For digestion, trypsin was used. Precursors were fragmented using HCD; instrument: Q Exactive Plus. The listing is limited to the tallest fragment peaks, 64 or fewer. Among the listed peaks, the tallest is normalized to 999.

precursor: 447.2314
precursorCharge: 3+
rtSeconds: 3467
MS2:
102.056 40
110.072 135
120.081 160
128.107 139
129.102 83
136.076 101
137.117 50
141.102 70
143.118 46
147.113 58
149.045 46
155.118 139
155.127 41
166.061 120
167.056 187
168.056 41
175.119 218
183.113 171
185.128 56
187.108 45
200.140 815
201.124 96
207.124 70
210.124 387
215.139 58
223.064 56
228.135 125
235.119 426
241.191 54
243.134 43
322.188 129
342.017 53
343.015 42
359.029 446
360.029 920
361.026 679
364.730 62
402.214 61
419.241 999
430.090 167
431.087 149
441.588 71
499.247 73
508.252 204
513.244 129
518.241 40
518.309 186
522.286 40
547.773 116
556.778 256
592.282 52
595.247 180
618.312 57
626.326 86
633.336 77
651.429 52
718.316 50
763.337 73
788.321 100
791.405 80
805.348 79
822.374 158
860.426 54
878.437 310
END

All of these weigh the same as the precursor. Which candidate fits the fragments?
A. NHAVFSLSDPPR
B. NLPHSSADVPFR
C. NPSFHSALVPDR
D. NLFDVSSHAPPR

B, namely NLPHSSADVPFR.

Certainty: confident, 99%
What each peak is:
  110.072 Imm-H
  120.081 Imm-F
  175.119 y1
  200.140 a2
  207.124 internal-PH-CO
  210.124 y3^2
  228.135 b2
  235.119 internal-PH
  322.188 y2
  402.214 y3-NH3
  419.241 y3
  499.247 y9-H2O^2
  508.252 y9^2
  518.309 y4
  547.773 y10-H2O^2
  556.778 y10^2
  595.247 internal-PHSSAD
  633.336 y5
  791.405 y7
  805.348 b8-NH3
  822.374 b8
  860.426 y8-H2O
  878.437 y8